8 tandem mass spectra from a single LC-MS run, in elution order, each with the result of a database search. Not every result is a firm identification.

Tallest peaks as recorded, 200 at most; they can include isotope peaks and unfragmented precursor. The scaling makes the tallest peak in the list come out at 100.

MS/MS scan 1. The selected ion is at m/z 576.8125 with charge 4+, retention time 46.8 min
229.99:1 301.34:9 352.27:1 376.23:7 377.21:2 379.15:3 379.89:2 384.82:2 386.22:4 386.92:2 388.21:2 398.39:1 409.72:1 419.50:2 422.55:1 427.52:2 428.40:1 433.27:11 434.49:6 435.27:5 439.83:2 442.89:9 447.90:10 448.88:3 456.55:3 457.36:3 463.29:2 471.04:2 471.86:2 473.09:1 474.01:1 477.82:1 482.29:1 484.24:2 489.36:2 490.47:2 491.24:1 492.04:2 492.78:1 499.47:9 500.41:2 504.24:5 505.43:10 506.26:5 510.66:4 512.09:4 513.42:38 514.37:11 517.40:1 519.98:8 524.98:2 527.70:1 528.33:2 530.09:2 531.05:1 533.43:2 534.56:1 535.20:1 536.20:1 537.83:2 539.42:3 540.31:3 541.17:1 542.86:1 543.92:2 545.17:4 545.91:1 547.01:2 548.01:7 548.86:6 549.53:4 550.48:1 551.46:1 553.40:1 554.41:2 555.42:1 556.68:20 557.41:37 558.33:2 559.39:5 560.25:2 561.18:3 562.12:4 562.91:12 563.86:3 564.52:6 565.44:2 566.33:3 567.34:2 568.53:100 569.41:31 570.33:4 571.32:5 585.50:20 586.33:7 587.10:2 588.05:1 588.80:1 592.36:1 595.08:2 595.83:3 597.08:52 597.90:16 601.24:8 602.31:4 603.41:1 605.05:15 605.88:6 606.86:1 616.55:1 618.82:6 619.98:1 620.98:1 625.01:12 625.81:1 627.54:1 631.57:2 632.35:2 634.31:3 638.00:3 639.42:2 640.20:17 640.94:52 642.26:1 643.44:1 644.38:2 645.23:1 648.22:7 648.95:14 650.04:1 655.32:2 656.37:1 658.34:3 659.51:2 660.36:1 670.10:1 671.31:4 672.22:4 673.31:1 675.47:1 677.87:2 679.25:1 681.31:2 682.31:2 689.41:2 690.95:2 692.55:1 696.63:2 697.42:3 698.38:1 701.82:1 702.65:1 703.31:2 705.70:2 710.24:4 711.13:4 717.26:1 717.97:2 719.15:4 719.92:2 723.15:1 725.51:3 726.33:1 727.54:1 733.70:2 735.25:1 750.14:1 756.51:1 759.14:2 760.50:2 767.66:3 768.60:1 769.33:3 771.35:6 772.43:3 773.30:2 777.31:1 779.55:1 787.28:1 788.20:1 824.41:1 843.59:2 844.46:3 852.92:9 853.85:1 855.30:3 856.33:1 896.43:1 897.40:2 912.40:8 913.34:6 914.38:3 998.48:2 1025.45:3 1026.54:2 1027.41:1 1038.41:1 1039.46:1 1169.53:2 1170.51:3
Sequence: (+229.16)-TGP(+15.99)P(+15.99)GPSGISGPP(+15.99)GPP(+15.99)GPAGK(+229.16) - speculative; alternatively (+229.16)-TGP(+15.99)P(+15.99)GPSGISGPPGP(+15.99)P(+15.99)GPAGK(+229.16) - speculative; alternatively (+229.16)-TGPP(+15.99)GP(+15.99)SGISGPP(+15.99)GPP(+15.99)GPAGK(+229.16) - speculative; alternatively (+229.16)-TGPP(+15.99)GP(+15.99)SGISGPPGP(+15.99)P(+15.99)GPAGK(+229.16) - speculative
Explained peaks under the best match: 568.53: y10^2+; 597.08: y11^2+; 513.42: b9^2+; 585.50: b11^2+; 556.68: b10^2+; 640.20: y12^2+; 625.01: b12-H2O^2+; 433.27: y2; 301.34: y4^2+; 852.92: b17^2+; 519.98: y9^2+; 601.24: y4; 912.40: b8; 376.23: y1; 771.35: y6; 504.24: y3; 671.31: b5; 602.31: y4 iso1; 772.43: y6 iso1; 658.34: y5; 855.30: b7; 1025.45: b9; 1169.53: b11; 388.21: b2; 377.21: y1 iso1; 659.51: y5 iso1; 1026.54: b9 iso1; 856.33: b7 iso1

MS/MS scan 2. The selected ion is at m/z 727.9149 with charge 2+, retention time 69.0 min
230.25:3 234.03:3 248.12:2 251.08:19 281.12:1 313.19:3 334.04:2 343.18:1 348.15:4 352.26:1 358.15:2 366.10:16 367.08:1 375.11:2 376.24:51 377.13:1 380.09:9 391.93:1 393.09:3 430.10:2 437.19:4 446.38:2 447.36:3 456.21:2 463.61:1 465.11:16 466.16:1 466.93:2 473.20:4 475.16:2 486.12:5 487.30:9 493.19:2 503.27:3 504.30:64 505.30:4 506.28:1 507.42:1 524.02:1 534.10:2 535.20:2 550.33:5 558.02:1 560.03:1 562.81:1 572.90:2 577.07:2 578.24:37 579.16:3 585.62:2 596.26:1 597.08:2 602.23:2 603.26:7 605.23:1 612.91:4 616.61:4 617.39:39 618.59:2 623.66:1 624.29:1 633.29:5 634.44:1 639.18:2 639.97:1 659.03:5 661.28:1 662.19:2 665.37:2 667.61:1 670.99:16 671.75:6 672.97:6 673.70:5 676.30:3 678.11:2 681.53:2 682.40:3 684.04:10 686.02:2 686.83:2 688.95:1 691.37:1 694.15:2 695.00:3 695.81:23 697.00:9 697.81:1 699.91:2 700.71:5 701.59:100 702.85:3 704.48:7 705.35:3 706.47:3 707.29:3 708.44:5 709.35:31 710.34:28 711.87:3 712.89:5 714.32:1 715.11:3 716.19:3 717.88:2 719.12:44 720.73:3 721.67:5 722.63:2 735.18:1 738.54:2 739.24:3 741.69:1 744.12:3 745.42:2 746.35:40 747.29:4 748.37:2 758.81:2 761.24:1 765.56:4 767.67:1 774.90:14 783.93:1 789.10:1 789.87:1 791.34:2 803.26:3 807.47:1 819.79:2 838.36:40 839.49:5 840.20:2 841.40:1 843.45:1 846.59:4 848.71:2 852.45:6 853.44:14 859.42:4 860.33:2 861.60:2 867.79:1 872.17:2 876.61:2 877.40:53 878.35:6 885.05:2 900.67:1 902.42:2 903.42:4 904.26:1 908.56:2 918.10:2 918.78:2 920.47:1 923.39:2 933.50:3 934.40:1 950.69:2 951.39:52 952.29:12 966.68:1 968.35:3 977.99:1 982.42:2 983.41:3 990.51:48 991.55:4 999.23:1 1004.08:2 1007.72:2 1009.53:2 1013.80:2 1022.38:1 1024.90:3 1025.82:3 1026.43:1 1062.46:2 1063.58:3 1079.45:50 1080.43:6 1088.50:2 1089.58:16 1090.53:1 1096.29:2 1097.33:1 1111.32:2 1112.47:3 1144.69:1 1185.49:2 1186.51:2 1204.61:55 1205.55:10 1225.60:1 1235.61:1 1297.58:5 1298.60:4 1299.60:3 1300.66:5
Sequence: LHDVLMELQK(+229.16) - firm
Intensity explained: 55%
Explained peaks: 504.30: y2; 1204.61: y8; 877.40: y5; 951.39: b8; 376.24: y1; 1079.45: b9; 990.51: y6; 719.12: parent-H2O^2+; 746.35: y4; 838.36: b7; 617.39: y3; 578.24: b5; 709.35: b6; 251.08: b2; 465.11: b4; 366.10: b3; 1089.58: y7; 952.29: b8 iso1; 1205.55: y8 iso1; 1080.43: b9 iso1; 878.35: y5 iso1; 839.49: b7 iso1; 991.55: y6 iso1; 437.19: a4; 348.15: b3-H2O; 859.42: y5-H2O; 505.30: y2 iso1; 747.29: y4 iso1; 579.16: b5 iso1; 933.50: b8-H2O; 1062.46: b9-NH3; 367.08: b3 iso1; 934.40: b8-H2O iso1; 466.16: b4 iso1; 377.13: y1 iso1; 1090.53: y7 iso1

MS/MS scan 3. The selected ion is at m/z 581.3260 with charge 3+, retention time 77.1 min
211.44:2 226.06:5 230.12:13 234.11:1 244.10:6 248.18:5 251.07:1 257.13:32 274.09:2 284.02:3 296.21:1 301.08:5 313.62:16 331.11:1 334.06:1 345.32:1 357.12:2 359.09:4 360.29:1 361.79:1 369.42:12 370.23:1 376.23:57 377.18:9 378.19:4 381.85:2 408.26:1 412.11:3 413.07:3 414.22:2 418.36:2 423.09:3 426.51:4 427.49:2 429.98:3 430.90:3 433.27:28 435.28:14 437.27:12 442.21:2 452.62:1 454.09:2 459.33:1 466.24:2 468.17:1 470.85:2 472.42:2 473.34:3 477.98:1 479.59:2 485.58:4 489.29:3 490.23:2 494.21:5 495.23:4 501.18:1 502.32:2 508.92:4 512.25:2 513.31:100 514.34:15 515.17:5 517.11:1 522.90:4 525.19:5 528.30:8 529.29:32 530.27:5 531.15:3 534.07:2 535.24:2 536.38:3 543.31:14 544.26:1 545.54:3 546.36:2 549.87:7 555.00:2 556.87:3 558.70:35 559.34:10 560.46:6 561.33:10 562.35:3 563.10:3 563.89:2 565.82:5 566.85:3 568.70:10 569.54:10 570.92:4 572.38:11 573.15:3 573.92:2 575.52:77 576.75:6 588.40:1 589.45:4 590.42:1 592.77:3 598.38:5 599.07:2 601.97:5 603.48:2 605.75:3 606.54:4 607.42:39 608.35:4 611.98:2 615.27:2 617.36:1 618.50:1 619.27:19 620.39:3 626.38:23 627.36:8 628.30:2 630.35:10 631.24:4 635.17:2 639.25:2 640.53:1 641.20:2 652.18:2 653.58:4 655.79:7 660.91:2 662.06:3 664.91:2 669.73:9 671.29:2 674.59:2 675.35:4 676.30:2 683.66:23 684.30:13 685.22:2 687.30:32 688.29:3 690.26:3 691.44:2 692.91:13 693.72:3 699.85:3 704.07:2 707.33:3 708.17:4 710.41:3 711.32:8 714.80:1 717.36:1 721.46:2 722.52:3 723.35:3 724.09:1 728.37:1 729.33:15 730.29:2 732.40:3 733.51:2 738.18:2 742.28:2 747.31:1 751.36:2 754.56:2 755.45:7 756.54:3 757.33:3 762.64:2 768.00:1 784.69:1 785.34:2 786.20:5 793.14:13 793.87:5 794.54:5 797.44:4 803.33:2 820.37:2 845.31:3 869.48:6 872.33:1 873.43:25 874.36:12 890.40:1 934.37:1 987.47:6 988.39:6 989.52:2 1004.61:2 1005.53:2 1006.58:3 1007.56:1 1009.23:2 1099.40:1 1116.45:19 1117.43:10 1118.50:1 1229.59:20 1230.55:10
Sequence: (+229.16)-ALDTGWNELHK(+229.16) - firm
Intensity explained: 53%
Explained peaks: 513.31: y2; 575.52: parent-H2O^3+; 376.23: y1; 607.42: y8^2+; 558.70: b8^2+; 529.29: b3; 687.30: b5; 257.13: y2^2+; 873.43: b6; 626.38: y3; 683.66: b10^2+; 1229.59: b9; 1116.45: b8; 313.62: y3^2+; 514.34: y2 iso1; 435.28: y5^2+; 437.27: b6^2+; 874.36: b6 iso1; 1117.43: b8 iso1; 1230.55: b9 iso1; 630.35: b4; 377.18: y1 iso1; 627.36: y3 iso1; 528.30: y6^2+; 755.45: y4; 987.47: b7; 869.48: y5; 301.08: b1; 530.27: b3 iso1; 631.24: b4 iso1; 688.29: b5 iso1; 756.54: y4 iso1

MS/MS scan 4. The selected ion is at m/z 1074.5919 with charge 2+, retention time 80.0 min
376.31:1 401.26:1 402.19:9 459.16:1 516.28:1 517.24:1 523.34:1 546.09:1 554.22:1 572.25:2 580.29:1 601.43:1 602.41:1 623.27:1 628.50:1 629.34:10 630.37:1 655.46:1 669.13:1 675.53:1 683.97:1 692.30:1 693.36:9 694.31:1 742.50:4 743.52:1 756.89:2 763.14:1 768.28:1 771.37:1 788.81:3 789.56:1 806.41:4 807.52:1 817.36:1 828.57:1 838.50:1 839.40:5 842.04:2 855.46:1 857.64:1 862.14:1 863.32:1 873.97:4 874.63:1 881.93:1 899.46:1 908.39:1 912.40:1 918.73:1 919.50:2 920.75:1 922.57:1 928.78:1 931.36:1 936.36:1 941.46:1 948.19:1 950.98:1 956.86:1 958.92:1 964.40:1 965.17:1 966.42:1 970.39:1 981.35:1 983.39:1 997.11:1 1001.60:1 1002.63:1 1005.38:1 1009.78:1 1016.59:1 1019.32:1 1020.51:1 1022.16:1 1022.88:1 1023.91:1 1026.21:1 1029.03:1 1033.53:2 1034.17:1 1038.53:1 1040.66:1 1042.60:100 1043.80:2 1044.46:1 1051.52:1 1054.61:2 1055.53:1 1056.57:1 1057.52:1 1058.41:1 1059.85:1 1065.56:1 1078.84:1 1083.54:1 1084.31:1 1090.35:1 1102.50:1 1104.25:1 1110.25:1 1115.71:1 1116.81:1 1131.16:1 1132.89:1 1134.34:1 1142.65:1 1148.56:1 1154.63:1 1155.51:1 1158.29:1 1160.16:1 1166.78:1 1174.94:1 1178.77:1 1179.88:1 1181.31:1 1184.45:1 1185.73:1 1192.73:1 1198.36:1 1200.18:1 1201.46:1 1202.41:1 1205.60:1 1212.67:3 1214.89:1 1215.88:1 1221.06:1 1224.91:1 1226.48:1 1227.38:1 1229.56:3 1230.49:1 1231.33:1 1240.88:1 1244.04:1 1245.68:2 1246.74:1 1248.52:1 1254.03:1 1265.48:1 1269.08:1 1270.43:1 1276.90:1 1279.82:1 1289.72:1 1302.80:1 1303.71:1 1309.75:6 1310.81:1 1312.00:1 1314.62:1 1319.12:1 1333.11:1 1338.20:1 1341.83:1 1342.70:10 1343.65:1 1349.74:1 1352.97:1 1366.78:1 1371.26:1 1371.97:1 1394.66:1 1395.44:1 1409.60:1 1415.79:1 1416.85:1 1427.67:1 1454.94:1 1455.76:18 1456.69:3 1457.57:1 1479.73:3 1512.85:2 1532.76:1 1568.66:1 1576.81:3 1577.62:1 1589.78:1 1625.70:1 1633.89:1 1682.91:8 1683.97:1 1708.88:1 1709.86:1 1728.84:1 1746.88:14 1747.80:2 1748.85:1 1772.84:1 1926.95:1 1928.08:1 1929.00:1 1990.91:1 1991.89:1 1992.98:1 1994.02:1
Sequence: (+229.16)-GDP(+15.99)GPP(+15.99)GPPPVILP(+15.99)GM(+15.99)K(+229.16) - fair
Explained peaks: 1455.76: b13; 1746.88: y15; 1342.70: b12; 693.36: y4; 402.19: b2; 1309.75: y10; 839.40: b7; 806.41: y5; 873.97: y15^2+; 1456.69: b13 iso1; 788.81: y13^2+; 1212.67: y9; 1229.56: b11; 1576.81: y13; 1479.73: y12; 1747.80: y15 iso1; 1343.65: b12 iso1; 1310.81: y10 iso1; 1230.49: b11 iso1; 694.31: y4 iso1; 807.52: y5 iso1; 1577.62: y13 iso1

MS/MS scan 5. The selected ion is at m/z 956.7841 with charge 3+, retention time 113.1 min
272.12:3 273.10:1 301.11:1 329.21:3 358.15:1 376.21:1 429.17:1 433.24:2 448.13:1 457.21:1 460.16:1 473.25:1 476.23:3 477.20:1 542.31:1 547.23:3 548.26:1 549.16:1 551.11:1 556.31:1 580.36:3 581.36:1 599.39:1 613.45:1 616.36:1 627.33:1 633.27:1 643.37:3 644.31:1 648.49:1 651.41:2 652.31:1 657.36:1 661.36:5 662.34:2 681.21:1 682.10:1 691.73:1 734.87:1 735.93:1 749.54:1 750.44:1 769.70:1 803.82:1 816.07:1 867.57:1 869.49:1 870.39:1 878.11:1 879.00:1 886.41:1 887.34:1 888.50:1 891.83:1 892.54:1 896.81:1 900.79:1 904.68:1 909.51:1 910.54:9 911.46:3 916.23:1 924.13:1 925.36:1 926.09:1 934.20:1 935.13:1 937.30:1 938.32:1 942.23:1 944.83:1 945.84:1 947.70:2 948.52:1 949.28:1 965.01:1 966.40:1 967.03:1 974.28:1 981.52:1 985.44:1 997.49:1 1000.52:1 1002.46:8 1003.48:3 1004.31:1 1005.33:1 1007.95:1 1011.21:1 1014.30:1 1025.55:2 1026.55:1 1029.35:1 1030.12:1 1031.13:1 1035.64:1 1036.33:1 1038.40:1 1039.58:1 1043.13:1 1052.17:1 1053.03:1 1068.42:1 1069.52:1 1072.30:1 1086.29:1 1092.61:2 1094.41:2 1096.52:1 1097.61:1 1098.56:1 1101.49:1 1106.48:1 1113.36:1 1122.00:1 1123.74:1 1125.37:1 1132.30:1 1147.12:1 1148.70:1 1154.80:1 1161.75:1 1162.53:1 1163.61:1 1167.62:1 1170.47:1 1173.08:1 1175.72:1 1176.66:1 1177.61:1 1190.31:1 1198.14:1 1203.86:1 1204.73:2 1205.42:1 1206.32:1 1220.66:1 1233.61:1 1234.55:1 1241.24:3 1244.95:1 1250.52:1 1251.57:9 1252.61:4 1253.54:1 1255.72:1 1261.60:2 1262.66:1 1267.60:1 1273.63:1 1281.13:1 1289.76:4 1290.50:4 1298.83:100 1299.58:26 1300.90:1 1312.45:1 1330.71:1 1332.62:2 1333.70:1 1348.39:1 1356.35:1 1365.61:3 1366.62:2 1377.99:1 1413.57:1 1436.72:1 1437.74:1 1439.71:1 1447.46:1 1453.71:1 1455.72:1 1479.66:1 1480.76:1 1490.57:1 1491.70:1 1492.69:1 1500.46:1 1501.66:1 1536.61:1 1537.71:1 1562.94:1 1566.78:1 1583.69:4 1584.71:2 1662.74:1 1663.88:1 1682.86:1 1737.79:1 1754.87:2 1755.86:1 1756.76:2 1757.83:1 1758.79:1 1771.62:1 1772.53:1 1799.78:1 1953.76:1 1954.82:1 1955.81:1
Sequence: (+229.16)-QALTPEQVSFC(+57.02)ATHMQQYMDPR at M+1 - fair; alternatively (+229.16)-QALTPEQVSFC(+57.02)ATHMQQ(+0.98)YMDPR - speculative; alternatively (+229.16)-QALTPEQVSFC(+57.02)ATHMQ(+0.98)QYMDPR - speculative
Explained peaks under the best match: 1298.83: b20^2+; 643.37: b4; 272.12: y2; 1241.24: b19^2+; 1094.41: b17^2+; 644.31: b4 iso1

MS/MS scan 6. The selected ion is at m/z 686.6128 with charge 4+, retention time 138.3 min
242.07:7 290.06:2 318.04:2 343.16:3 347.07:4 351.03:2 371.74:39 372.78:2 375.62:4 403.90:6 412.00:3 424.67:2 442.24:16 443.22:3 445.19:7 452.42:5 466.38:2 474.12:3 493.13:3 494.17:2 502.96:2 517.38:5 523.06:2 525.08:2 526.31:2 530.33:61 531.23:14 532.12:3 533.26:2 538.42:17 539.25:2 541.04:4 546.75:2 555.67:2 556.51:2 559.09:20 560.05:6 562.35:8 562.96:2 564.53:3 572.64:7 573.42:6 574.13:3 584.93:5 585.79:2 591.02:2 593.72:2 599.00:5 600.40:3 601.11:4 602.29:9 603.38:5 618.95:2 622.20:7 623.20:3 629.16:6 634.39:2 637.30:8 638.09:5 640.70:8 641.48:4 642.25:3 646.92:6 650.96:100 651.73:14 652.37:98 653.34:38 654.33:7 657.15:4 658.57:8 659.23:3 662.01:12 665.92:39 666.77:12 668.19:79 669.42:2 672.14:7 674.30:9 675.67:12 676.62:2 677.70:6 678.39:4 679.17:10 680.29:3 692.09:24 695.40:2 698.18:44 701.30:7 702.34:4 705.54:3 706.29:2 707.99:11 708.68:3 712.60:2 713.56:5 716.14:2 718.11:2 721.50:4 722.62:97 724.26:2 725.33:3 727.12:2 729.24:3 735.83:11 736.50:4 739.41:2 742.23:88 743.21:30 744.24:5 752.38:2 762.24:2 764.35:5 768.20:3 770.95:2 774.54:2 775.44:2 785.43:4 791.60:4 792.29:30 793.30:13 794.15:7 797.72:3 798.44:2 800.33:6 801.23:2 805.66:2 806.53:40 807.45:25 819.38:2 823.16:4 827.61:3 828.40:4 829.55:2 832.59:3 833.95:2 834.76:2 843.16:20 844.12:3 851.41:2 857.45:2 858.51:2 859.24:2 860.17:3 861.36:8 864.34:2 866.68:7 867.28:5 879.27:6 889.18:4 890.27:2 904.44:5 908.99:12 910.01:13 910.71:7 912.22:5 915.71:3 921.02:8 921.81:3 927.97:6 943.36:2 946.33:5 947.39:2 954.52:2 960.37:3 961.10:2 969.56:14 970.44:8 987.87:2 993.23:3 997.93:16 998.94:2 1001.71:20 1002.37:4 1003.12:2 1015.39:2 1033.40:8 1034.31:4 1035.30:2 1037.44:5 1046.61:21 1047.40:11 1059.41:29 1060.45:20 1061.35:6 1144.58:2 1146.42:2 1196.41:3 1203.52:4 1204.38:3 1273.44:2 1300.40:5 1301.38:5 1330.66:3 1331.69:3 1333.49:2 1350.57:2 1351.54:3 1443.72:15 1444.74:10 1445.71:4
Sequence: (+229.16)-IVPLPGPP(+15.99)GAEGLPGSP(+15.99)GFP(+15.99)GPQGDR - fair
Explained peaks: 650.96: y13^2+; 652.37: b4; 722.62: b13^2+; 742.23: y7; 530.33: y10^2+; 806.53: b6; 665.92: b12^2+; 371.74: y7^2+; 653.34: b4 iso1; 743.21: y7 iso1; 1059.41: y10; 807.45: b6 iso1; 1046.61: y22^2+; 843.16: b16^2+; 1001.71: b19^2+; 1060.45: y10 iso1; 442.24: b2; 997.93: y21^2+; 1443.72: b13; 969.56: y20^2+; 735.83: y15^2+; 1444.74: b13 iso1; 602.29: y12^2+; 921.02: y19^2+; 629.16: y6; 946.33: y9; 347.07: y3; 1203.52: y12; 443.22: b2 iso1; 343.16: b1; 1330.66: b12; 1204.38: y12 iso1; 1331.69: b12 iso1; 947.39: y9 iso1; 1146.42: y11; 634.39: b4-H2O; 290.06: y2; 1144.58: b10

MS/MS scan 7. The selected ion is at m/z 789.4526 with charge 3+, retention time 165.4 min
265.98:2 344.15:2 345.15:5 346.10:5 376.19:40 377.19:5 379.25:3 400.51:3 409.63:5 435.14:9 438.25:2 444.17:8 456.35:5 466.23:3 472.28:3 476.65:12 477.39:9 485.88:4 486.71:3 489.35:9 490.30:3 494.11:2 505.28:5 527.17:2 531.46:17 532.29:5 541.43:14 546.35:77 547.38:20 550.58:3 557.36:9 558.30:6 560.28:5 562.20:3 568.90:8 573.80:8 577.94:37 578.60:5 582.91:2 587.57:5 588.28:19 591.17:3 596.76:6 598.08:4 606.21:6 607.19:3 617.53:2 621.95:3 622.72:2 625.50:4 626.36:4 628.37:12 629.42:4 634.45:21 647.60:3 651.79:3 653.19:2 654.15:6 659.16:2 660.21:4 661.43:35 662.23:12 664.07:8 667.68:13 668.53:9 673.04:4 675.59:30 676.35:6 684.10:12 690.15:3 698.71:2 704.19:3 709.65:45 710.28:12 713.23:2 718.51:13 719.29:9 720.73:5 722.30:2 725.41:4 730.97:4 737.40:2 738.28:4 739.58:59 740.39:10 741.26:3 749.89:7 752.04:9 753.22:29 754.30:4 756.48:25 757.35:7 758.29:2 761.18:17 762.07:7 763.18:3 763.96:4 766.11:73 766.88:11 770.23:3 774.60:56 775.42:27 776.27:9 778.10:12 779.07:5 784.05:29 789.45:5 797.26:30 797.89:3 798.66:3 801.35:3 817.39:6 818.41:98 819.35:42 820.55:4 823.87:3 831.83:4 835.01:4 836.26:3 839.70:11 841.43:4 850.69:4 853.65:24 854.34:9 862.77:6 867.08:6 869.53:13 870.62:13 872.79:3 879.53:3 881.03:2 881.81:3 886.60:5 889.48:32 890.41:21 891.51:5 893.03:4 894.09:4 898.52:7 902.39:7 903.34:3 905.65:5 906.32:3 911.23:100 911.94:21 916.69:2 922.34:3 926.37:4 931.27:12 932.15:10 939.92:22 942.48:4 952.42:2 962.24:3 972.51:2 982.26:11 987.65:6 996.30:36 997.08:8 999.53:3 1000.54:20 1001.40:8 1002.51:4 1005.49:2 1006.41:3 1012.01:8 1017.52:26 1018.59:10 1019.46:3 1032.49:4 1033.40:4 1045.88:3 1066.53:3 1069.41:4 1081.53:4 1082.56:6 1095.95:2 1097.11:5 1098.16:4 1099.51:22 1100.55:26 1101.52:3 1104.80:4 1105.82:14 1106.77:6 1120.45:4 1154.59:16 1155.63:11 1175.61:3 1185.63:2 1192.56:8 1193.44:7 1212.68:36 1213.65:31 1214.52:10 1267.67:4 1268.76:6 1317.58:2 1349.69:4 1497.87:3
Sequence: (+229.16)-DVLAQITELHQN(+0.98)LDGLK(+229.16) - good
Intensity explained: 45%
Explained peaks: 911.23: b14^2+; 546.35: y3; 739.58: b11^2+; 774.60: y5; 376.19: y1; 577.94: y8^2+; 1212.68: b9; 996.30: b16^2+; 661.43: y4; 889.48: y6; 1213.65: b9 iso1; 675.59: b10^2+; 775.42: y5 iso1; 1017.52: y7; 756.48: b5 or y5-H2O; 853.65: b13^2+; 939.92: b15^2+; 1099.51: b8; 634.45: y9^2+; 890.41: y6 iso1; 547.38: y3 iso1; 1000.54: y7-NH3; 1154.59: y8; 541.43: b8-H2O^2+; 869.53: b6; 662.23: y4 iso1; 628.37: b4; 1155.63: y8 iso1; 1018.59: y7 iso1; 489.35: y2; 557.36: b3; 444.17: b2; 568.90: y8-H2O^2+; 1001.40: y7-NH3 iso1; 345.15: b1; 377.19: y1 iso1; 1267.67: y9; 629.42: b4 iso1; 1349.69: b10; 1497.87: y11; 490.30: y2 iso1

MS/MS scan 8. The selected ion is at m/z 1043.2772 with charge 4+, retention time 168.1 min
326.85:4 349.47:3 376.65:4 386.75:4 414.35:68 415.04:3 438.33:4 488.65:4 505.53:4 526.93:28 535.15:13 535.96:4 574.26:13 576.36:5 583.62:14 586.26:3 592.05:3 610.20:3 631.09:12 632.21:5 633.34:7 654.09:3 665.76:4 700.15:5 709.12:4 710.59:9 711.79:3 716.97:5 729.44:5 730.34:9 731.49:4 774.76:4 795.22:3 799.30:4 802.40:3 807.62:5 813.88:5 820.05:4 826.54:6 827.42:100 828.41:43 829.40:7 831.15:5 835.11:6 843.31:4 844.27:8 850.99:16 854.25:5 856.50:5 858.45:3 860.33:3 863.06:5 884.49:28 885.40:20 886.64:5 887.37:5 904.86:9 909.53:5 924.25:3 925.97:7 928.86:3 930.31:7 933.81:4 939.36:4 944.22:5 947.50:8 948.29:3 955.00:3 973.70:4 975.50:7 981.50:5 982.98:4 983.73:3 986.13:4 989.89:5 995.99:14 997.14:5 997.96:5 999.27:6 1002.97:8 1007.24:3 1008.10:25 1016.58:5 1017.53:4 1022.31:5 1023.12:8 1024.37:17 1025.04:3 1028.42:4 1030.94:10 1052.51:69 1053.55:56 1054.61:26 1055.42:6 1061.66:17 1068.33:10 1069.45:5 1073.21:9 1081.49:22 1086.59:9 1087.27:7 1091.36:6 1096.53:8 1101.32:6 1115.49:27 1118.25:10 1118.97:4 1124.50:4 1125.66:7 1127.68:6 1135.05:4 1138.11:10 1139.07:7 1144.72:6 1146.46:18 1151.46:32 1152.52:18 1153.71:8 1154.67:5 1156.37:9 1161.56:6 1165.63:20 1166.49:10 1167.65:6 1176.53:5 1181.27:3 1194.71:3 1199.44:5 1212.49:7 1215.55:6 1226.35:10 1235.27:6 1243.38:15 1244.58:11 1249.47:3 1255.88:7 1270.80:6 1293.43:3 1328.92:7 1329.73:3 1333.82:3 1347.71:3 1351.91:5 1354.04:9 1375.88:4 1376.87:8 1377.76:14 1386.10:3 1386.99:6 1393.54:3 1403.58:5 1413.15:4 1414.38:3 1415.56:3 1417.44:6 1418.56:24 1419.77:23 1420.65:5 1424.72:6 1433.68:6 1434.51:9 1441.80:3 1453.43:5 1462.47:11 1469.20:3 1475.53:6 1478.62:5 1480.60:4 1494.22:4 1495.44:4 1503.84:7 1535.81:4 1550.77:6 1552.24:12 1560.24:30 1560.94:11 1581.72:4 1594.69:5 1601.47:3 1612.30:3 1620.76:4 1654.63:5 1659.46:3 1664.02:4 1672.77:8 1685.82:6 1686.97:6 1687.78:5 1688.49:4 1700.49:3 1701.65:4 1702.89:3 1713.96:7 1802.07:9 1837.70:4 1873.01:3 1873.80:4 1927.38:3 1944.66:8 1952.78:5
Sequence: unknown

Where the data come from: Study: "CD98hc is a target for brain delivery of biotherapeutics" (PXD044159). The sample was prepared from Homo sapiens. The peptides come from proteins digested with trypsin. Spectra were recorded on Orbitrap Fusion using CID fragmentation. Fragment m/z values are accurate only to about 0.5.